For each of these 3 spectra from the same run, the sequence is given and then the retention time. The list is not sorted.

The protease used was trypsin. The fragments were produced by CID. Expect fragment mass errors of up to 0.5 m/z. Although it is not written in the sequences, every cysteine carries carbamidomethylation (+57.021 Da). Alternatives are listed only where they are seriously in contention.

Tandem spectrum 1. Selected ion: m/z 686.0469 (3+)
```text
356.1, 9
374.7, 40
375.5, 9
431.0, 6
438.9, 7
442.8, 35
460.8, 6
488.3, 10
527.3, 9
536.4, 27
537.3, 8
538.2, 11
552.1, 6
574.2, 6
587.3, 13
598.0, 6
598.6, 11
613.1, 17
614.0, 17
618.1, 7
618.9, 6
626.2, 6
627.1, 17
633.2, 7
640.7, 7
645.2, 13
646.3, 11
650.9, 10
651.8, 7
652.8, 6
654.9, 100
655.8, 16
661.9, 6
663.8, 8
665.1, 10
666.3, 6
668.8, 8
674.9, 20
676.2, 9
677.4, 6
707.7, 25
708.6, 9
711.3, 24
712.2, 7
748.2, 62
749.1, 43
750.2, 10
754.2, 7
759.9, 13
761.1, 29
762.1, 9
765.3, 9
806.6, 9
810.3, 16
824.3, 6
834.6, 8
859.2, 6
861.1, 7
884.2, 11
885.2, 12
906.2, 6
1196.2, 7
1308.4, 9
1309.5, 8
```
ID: NLLWVQSGSPLIPLSEFR - very high
Matched peaks:
538.2	y4
748.2	y6
374.7	y6^2
536.4	y9^2
765.3	y14^2
527.3	b4
626.2	b5
598.6	b11^2
654.9	b12^2
759.9	b14^2
RT (min): 87.6

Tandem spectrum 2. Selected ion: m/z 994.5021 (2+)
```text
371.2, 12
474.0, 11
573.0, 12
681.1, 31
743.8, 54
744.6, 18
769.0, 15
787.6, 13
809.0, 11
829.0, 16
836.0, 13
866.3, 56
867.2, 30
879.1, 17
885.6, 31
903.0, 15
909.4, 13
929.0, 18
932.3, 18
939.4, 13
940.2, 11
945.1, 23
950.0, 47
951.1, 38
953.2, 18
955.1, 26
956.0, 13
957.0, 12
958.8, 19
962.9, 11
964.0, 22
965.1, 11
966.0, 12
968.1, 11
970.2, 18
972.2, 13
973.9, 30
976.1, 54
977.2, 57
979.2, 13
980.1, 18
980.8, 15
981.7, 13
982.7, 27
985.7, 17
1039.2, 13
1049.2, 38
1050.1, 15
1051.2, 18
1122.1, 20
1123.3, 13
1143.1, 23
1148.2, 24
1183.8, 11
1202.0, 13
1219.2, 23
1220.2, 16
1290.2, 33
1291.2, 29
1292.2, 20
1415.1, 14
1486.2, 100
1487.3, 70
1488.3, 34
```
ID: MSLGLPVAAVVNCADNTGAK - very high
Matched peaks:
836.0	y8
950.0	y9
1049.2	y10
1148.2	y11
1219.2	y12
1290.2	y13
743.8	y15^2
829.0	y17^2
885.6	y18^2
929.0	y19^2
769.0	b8
939.4	b10
474.0	a5
1050.1	y10 isotope
1220.2	y12 isotope
1291.2	y13 isotope
RT (min): 67.5

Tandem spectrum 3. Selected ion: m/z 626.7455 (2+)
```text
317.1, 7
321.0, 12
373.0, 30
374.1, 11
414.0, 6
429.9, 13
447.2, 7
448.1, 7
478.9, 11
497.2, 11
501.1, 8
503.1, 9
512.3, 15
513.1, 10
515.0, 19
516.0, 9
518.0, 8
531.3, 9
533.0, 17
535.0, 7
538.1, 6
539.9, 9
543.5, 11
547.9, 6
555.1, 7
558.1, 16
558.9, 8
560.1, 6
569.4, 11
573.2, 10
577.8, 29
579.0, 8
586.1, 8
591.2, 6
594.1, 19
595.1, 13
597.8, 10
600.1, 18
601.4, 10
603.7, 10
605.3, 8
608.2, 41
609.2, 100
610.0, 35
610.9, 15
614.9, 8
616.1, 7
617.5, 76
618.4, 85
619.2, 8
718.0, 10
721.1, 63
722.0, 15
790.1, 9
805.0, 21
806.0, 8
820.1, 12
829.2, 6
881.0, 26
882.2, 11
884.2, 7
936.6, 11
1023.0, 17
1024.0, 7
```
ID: DNSMSSYM(ox)SSK - very high
Matched peaks:
321.0	y3
718.0	y6
805.0	y7
1023.0	y9
535.0	b5
429.9	b4-18
518.0	b5-17
617.5	prec-18^2
618.4	prec-17^2
806.0	y7 isotope
1024.0	y9 isotope
RT (min): 22.2